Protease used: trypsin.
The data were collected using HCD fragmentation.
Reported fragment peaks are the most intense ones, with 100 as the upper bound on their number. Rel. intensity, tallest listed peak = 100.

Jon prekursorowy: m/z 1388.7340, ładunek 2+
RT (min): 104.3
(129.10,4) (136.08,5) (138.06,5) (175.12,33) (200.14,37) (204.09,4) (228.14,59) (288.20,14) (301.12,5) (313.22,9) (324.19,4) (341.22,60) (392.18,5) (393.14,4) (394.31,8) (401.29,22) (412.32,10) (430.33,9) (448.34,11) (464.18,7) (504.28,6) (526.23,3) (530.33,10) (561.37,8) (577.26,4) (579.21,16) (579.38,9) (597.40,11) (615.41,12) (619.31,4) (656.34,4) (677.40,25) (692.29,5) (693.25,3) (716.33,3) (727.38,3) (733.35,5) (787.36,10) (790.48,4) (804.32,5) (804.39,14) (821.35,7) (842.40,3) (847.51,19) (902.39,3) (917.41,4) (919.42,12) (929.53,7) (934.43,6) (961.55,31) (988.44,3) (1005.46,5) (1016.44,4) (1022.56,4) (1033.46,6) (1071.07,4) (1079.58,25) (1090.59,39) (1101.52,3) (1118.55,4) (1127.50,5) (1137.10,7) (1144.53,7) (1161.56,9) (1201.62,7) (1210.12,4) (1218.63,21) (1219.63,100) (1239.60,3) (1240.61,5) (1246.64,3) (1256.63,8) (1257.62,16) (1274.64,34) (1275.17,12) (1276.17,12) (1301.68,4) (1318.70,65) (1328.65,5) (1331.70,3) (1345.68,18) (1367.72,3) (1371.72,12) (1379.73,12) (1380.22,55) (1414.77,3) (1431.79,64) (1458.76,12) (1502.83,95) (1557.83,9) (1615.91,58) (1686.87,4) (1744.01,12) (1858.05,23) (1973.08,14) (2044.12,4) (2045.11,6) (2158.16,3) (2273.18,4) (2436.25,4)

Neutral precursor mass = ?
(m/z − 1.00728) × 2 = 2775.453 Da.

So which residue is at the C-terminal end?
Arginine, written R.

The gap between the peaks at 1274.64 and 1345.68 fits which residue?
That is a gap of 71.04, so it matches alanine (A) (residue mass 71.04).

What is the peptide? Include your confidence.
NLIYDNADNKLALVEENGIFELLR
Chance of being right: 99%

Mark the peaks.
- imm(Y), 136.08
- y1+, 175.12
- a2+, 200.14
- b2+, 228.14
- y2+, 288.20
- int DNA, 301.12
- a3+, 313.22
- b3-NH3+, 324.19
- b3+, 341.22
- int IYD, 392.18
- int YDN, 393.14
- y3+, 401.29
- int YDNA, 464.18
- b4+, 504.28
- y4+, 530.33
- b5+, 619.31
- y5+, 677.40
- b6-NH3+, 716.33
- b6+, 733.35
- b7-NH3+, 787.36
- y6+, 790.48
- b7+, 804.39
- y7+, 847.51
- b8-NH3+, 902.39
- b8+, 919.42
- y16++, 929.53
- y8+, 961.55
- a9+, 1005.46
- b9-NH3+, 1016.44
- y18++, 1022.56
- b9+, 1033.46
- y19-NH3++, 1071.07
- y19++, 1079.58
- y9+, 1090.59
- y20++, 1137.10
- b10-NH3+, 1144.53
- b10+, 1161.56
- y10-H2O+, 1201.62
- y21-NH3++, 1210.12
- y21++, 1218.63
- y10+, 1219.63
- a11+, 1246.64
- b11-H2O+, 1256.63
- b11-NH3+, 1257.62
- b11+, 1274.64
- y22++, 1275.17
- b23++, 1301.68
- y11+, 1318.70
- b12-NH3+, 1328.65
- y23++, 1331.70
- b12+, 1345.68
- prec-H2O++, 1379.73
- prec-NH3++, 1380.22
- y12-NH3+, 1414.77
- y12+, 1431.79
- b13+, 1458.76
- y13+, 1502.83
- b14+, 1557.83
- y14+, 1615.91
- b15+, 1686.87
- y15+, 1744.01
- y16+, 1858.05
- y17+, 1973.08
- y18+, 2044.12
- y18+ isotope, 2045.11
- y19+, 2158.16
- y20+, 2273.18
- y21+, 2436.25

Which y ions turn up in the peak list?
y1, y2, y3, y4, y5, y6, y7, y8, y9, y10, y11, y12, y13, y14, y15, y16, y17, y18, y19, y20, y21, y22 and y23.

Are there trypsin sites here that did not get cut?
The chain stayed uncut after K10, which makes 1.